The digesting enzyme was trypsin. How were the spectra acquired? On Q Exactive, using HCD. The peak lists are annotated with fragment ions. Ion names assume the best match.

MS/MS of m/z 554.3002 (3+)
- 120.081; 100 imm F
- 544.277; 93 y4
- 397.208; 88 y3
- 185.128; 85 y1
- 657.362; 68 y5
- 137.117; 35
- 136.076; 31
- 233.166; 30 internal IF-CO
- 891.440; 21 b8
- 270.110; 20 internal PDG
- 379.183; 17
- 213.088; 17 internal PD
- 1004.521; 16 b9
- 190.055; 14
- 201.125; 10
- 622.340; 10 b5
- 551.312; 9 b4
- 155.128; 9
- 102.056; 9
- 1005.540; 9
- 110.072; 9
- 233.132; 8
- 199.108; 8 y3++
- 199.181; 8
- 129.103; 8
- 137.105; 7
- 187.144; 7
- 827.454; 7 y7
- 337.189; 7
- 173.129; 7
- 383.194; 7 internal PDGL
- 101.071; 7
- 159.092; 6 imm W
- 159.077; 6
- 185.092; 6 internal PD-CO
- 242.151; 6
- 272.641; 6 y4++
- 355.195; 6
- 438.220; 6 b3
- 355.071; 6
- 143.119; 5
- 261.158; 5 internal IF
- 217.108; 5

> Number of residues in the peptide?
14 amino acid residues.

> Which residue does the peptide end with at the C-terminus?
Arginine, R.

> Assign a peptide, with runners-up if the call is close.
{"DK[+8.0142]WLAPDGLIFPDR[+10.0083]": "99%"}